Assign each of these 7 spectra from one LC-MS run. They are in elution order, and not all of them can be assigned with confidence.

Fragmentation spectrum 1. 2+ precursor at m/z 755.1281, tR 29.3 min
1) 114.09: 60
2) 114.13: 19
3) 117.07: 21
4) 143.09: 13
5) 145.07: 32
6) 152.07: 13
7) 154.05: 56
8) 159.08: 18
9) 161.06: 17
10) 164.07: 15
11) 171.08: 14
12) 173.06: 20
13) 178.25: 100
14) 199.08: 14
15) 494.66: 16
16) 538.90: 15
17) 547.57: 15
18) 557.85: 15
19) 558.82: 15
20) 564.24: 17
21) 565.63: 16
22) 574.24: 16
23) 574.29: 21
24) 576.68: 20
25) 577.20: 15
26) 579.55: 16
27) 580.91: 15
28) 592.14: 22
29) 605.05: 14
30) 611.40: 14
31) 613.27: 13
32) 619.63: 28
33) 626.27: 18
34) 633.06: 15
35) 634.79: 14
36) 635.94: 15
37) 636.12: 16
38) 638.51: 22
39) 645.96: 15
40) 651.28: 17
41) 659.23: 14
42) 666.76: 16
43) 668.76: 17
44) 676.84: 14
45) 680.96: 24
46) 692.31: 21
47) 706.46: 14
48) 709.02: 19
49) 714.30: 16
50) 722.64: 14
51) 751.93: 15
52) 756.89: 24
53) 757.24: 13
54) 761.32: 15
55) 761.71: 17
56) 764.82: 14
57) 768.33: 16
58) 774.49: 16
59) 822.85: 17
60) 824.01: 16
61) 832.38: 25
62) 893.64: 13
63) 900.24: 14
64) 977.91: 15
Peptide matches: not identified

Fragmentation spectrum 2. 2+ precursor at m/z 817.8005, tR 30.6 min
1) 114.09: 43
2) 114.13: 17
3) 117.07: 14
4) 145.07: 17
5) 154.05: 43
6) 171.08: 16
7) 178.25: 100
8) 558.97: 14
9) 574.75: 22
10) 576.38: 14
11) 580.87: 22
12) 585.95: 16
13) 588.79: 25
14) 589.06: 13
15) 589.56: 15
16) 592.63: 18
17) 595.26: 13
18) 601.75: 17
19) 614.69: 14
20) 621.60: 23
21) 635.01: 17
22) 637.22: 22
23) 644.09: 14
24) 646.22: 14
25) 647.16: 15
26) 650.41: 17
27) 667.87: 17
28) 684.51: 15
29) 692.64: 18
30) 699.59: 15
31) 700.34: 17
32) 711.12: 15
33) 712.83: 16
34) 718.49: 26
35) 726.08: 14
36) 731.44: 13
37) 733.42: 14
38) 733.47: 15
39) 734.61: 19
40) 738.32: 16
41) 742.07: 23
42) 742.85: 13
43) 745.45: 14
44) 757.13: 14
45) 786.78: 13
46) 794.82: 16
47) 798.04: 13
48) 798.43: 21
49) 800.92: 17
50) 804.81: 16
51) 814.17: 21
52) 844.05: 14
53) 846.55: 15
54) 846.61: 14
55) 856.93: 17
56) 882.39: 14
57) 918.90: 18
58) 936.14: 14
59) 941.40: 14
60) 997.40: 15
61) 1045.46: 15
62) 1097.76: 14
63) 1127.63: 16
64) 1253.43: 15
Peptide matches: no peptide assigned

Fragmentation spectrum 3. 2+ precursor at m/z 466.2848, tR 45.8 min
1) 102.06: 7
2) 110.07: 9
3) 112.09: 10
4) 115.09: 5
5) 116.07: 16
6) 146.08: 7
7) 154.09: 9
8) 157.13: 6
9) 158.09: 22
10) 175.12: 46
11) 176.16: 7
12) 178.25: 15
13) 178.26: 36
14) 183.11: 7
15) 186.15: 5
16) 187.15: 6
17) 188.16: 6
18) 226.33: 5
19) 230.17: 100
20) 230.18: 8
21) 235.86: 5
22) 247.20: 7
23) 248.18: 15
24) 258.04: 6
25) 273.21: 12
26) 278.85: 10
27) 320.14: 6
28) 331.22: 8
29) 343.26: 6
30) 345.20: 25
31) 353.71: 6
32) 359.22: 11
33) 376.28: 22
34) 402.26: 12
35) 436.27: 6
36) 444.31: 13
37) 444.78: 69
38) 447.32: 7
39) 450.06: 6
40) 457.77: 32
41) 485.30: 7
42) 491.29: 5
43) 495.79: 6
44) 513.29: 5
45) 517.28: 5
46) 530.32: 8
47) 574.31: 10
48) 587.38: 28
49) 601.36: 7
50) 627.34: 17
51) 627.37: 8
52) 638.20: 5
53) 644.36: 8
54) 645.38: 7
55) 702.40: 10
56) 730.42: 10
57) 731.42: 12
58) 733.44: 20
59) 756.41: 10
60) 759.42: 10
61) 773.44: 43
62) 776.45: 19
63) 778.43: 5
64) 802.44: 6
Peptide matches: not identified

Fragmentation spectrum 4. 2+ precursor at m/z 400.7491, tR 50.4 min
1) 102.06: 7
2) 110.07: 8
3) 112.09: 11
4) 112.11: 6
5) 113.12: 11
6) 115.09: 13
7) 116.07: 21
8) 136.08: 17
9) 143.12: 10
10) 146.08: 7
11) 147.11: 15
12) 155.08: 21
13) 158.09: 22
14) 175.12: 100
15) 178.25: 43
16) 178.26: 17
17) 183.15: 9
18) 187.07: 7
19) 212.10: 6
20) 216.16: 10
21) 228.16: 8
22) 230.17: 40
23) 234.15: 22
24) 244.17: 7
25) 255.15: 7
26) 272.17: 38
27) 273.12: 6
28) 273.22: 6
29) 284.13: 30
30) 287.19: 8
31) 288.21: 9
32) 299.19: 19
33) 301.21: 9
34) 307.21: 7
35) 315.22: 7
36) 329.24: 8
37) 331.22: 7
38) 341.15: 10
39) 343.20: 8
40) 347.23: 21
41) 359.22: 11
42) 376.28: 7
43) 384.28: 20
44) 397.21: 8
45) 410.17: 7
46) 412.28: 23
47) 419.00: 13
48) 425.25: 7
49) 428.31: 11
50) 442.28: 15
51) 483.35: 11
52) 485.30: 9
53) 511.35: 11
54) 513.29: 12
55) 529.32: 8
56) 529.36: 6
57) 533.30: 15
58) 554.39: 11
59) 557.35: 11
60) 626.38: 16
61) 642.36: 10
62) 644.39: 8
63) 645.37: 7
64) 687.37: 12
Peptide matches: no reliable match

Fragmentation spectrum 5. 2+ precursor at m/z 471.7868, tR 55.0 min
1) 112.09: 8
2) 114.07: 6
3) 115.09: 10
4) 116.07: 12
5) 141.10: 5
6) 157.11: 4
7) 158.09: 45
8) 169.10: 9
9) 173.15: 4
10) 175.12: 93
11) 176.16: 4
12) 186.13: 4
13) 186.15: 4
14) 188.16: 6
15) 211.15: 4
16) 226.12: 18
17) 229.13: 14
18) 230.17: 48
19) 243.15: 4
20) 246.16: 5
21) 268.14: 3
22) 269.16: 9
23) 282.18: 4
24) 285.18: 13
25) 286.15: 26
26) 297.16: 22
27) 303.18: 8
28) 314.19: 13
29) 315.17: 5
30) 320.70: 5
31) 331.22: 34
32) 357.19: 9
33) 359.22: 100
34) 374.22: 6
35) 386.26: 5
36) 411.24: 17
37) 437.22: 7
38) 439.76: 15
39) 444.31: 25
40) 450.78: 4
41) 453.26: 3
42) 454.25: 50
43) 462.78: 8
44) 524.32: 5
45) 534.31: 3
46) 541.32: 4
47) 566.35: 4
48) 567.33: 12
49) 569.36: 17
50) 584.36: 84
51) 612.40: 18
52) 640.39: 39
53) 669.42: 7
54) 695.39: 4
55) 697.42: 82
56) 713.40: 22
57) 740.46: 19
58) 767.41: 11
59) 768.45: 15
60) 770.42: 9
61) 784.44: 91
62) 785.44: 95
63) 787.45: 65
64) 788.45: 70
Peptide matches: {"[TMT6plex]-ELPAGAR": 0.60}
Assignments:
1) 112.09: 8 = immonium R-NH3
2) 114.07: 6 = unassigned
3) 115.09: 10 = unassigned
4) 116.07: 12 = unassigned
5) 141.10: 5 = internal PA-CO
6) 157.11: 4 = y1-H2O
7) 158.09: 45 = y1-NH3
8) 169.10: 9 = internal PA
9) 173.15: 4 = unassigned
10) 175.12: 93 = y1
11) 176.16: 4 = unassigned
12) 186.13: 4 = unassigned
13) 186.15: 4 = unassigned
14) 188.16: 6 = unassigned
15) 211.15: 4 = internal LP
16) 226.12: 18 = internal PAG
17) 229.13: 14 = y2-NH3
18) 230.17: 48 = cleaved tag
19) 243.15: 4 = unassigned
20) 246.16: 5 = y2
21) 268.14: 3 = unassigned
22) 269.16: 9 = unassigned
23) 282.18: 4 = internal LPA
24) 285.18: 13 = unassigned
25) 286.15: 26 = y3-NH3
26) 297.16: 22 = internal PAGA
27) 303.18: 8 = y3
28) 314.19: 13 = unassigned
29) 315.17: 5 = unassigned
30) 320.70: 5 = unassigned
31) 331.22: 34 = a1
32) 357.19: 9 = y4-NH3
33) 359.22: 100 = b1
34) 374.22: 6 = y4
35) 386.26: 5 = unassigned
36) 411.24: 17 = unassigned
37) 437.22: 7 = unassigned
38) 439.76: 15 = unassigned
39) 444.31: 25 = a2
40) 450.78: 4 = unassigned
41) 453.26: 3 = unassigned
42) 454.25: 50 = y5-NH3
43) 462.78: 8 = p-H2O^2
44) 524.32: 5 = unassigned
45) 534.31: 3 = unassigned
46) 541.32: 4 = unassigned
47) 566.35: 4 = unassigned
48) 567.33: 12 = y6-NH3
49) 569.36: 17 = b3
50) 584.36: 84 = y6
51) 612.40: 18 = a4
52) 640.39: 39 = b4
53) 669.42: 7 = a5
54) 695.39: 4 = unassigned
55) 697.42: 82 = b5
56) 713.40: 22 = unassigned
57) 740.46: 19 = a6
58) 767.41: 11 = unassigned
59) 768.45: 15 = b6
60) 770.42: 9 = unassigned
61) 784.44: 91 = unassigned
62) 785.44: 95 = unassigned
63) 787.45: 65 = unassigned
64) 788.45: 70 = unassigned

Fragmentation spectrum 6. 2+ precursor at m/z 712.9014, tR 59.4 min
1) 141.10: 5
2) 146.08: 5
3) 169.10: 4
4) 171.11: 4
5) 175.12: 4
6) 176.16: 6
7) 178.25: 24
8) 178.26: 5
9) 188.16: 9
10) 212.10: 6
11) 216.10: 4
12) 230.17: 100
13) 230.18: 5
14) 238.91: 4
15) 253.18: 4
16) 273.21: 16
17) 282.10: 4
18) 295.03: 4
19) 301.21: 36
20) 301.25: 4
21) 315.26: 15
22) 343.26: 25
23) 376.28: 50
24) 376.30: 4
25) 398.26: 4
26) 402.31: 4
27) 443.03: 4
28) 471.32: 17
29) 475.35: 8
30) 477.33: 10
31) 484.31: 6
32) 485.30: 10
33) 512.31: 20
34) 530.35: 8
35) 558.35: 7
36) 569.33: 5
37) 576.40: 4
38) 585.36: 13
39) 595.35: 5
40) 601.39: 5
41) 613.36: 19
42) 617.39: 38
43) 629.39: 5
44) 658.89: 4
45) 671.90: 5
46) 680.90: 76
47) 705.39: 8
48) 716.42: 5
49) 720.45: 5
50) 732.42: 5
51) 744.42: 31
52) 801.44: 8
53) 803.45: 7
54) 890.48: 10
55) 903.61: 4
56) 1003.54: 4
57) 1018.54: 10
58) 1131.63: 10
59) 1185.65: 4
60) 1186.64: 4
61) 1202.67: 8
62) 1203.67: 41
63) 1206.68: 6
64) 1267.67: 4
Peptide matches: {"[TMT6plex]-LQSADGM[Oxidation]TK[TMT6plex]": 0.95}
Calculated monoisotopic mass: 1423.7747 Da
Taxon: Desulfitobacterium hafniense
Assignments:
1) 141.10: 5 = unassigned
2) 146.08: 5 = unassigned
3) 169.10: 4 = unassigned
4) 171.11: 4 = unassigned
5) 175.12: 4 = unassigned
6) 176.16: 6 = unassigned
7) 178.25: 24 = unassigned
8) 178.26: 5 = unassigned
9) 188.16: 9 = unassigned
10) 212.10: 6 = unassigned
11) 216.10: 4 = unassigned
12) 230.17: 100 = cleaved tag
13) 230.18: 5 = unassigned
14) 238.91: 4 = unassigned
15) 253.18: 4 = unassigned
16) 273.21: 16 = unassigned
17) 282.10: 4 = unassigned
18) 295.03: 4 = unassigned
19) 301.21: 36 = unassigned
20) 301.25: 4 = unassigned
21) 315.26: 15 = a1
22) 343.26: 25 = b1
23) 376.28: 50 = y1
24) 376.30: 4 = unassigned
25) 398.26: 4 = unassigned
26) 402.31: 4 = unassigned
27) 443.03: 4 = unassigned
28) 471.32: 17 = b2
29) 475.35: 8 = unassigned
30) 477.33: 10 = y2
31) 484.31: 6 = unassigned
32) 485.30: 10 = unassigned
33) 512.31: 20 = unassigned
34) 530.35: 8 = a3
35) 558.35: 7 = b3
36) 569.33: 5 = unassigned
37) 576.40: 4 = unassigned
38) 585.36: 13 = unassigned
39) 595.35: 5 = unassigned
40) 601.39: 5 = a4
41) 613.36: 19 = unassigned
42) 617.39: 38 = y4-CH4SO
43) 629.39: 5 = b4
44) 658.89: 4 = unassigned
45) 671.90: 5 = unassigned
46) 680.90: 76 = p-CH4SO^2
47) 705.39: 8 = unassigned
48) 716.42: 5 = a5
49) 720.45: 5 = unassigned
50) 732.42: 5 = y5-CH4SO
51) 744.42: 31 = b5
52) 801.44: 8 = b6
53) 803.45: 7 = y6-CH4SO
54) 890.48: 10 = y7-CH4SO
55) 903.61: 4 = unassigned
56) 1003.54: 4 = unassigned
57) 1018.54: 10 = y8-CH4SO
58) 1131.63: 10 = unassigned
59) 1185.65: 4 = unassigned
60) 1186.64: 4 = unassigned
61) 1202.67: 8 = unassigned
62) 1203.67: 41 = unassigned
63) 1206.68: 6 = unassigned
64) 1267.67: 4 = unassigned

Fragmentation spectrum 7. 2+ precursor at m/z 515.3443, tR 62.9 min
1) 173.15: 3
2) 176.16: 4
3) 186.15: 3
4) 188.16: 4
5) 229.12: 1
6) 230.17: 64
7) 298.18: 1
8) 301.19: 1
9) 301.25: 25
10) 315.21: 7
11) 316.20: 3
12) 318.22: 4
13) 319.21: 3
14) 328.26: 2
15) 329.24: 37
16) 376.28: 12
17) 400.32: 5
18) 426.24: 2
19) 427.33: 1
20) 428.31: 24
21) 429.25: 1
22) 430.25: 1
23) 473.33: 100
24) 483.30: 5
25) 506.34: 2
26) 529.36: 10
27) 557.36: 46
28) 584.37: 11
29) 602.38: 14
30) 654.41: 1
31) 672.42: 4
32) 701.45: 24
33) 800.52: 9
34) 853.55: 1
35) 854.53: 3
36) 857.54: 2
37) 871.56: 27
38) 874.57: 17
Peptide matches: {"[TMT6plex]-VVTGIRR": 0.30}
Assignments:
1) 173.15: 3 = unassigned
2) 176.16: 4 = unassigned
3) 186.15: 3 = unassigned
4) 188.16: 4 = unassigned
5) 229.12: 1 = unassigned
6) 230.17: 64 = cleaved tag
7) 298.18: 1 = unassigned
8) 301.19: 1 = unassigned
9) 301.25: 25 = a1
10) 315.21: 7 = unassigned
11) 316.20: 3 = unassigned
12) 318.22: 4 = unassigned
13) 319.21: 3 = unassigned
14) 328.26: 2 = unassigned
15) 329.24: 37 = b1
16) 376.28: 12 = unassigned
17) 400.32: 5 = a2
18) 426.24: 2 = unassigned
19) 427.33: 1 = unassigned
20) 428.31: 24 = b2
21) 429.25: 1 = unassigned
22) 430.25: 1 = unassigned
23) 473.33: 100 = unassigned
24) 483.30: 5 = unassigned
25) 506.34: 2 = p-H2O^2
26) 529.36: 10 = b3
27) 557.36: 46 = unassigned
28) 584.37: 11 = y5-H2O
29) 602.38: 14 = y5
30) 654.41: 1 = unassigned
31) 672.42: 4 = unassigned
32) 701.45: 24 = y6
33) 800.52: 9 = unassigned
34) 853.55: 1 = unassigned
35) 854.53: 3 = unassigned
36) 857.54: 2 = unassigned
37) 871.56: 27 = unassigned
38) 874.57: 17 = unassigned

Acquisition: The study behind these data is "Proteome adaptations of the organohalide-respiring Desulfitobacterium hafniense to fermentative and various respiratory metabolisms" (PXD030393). The material is from Desulfitobacterium hafniense DCB-2. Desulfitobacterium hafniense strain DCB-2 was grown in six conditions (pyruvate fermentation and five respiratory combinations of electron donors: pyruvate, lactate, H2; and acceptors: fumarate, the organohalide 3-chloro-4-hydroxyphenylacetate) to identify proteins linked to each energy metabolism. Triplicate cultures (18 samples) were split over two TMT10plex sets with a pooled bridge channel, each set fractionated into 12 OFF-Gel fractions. Sample details: strain: DCB-2; material: cells; extract: OFF-Gel peptide fraction; fraction: 06. Proteins were proteolysed with trypsin. Which instrument and fragmentation? Orbitrap Fusion Lumos and HCD.